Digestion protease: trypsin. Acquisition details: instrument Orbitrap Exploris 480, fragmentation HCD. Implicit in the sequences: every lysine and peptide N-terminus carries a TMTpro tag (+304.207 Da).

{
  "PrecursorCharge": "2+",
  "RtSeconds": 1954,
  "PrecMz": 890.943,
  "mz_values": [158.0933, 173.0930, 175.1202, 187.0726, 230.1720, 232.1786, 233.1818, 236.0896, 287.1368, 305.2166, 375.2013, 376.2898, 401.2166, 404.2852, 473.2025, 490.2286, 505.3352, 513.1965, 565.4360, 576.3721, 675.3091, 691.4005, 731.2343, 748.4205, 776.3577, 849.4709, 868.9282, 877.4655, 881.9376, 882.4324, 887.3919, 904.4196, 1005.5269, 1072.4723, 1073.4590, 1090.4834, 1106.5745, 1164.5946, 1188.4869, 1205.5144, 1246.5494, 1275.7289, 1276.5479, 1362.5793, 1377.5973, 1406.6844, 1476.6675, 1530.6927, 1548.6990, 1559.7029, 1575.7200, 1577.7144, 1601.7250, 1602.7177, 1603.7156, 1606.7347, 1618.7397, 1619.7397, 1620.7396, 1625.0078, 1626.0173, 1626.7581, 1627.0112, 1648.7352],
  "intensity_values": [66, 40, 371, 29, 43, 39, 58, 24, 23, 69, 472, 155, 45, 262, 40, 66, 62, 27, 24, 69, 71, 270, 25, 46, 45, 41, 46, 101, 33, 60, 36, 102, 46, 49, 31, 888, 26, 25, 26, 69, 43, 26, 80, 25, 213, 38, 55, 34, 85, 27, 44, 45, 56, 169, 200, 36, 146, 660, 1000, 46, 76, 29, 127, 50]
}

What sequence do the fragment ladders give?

The uncharged mass of the precursor at m/z 890.943 (2+) is 1779.871 Da.

y fragments, read from the C-terminus, starting with one water and one proton (19.018):
y1 175.1202: +156.1024 = R
y3 375.2013: +200.0811 = a gap that could be A + E, or C + P
y4 490.2286: +115.0273 = D
y6 675.3091: +185.0805 = a gap that could be A + N, or G + Q
y7 776.3577: +101.0486 = T
y8 904.4196: +128.0619 = Q
y 1090.4834: +186.0638 = a gap that could be W, or A + D, or E + G
y 1205.5144: +115.0310 = D
y 1276.5479: +71.0335 = A
y 1377.5973: +101.0494 = T
Whole peptide (MH+) minus the last y ion: 403.28 = V with the terminal +304.21

b series, read from the N-terminus, beginning at a proton (1.007):
b1 404.2852: +403.2779 = V with the terminal +304.21
b2 505.3352: +101.0500 = T
b3 576.3721: +71.0369 = A
b4 691.4005: +115.0284 = D
b5 748.4205: +57.0200 = G
b6 877.4655: +129.0450 = E
b7 1005.5269: +128.0614 = Q
b8 1106.5745: +101.0476 = T
b 1406.6844: +300.1099 = a gap that could be H + Y, or N + W
Beyond the last b ion, up to the whole peptide (MH+, less water): 356.18 = a gap that this step does not resolve

Together the steps give VTADGEQT[185.0805 Da]D[200.0811 Da]R, with each open stretch written as its mass.

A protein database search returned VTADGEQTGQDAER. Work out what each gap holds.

Gap 185.0805 -> GQ (185.080)
Gap 200.0811 -> AE (200.080)
The peptide's calculated mass is 1779.856 Da.

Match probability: 99%
Assigned peaks:
- y(1), 175.1202
- y(3), 375.2013
- y(4), 490.2286
- y(6), 675.3091
- y(7), 776.3577
- y(8), 904.4196
- y(10), 1090.4834
- y(11), 1205.5144
- y(12), 1276.5479
- y(13), 1377.5973
- b(1), 404.2852
- b(2), 505.3352
- b(3), 576.3721
- b(4), 691.4005
- b(5), 748.4205
- b(6), 877.4655
- b(7), 1005.5269
- b(8), 1106.5745
- b(11), 1406.6844
- y(1)-NH3, 158.0933
- y(2)-NH3, 287.1368
- y(4)-NH3, 473.2025
- y(8)-NH3, 887.3919
- y(10)-H2O, 1072.4723
- y(10)-NH3, 1073.4590
- y(11)-NH3, 1188.4869
- a(1), 376.2898
- a(6), 849.4709
- precursor-H2O++, 881.9376
- precursor-NH3++, 882.4324
- internal-TA, 173.0930
- internal-AD, 187.0726
- cleaved tag, 305.2166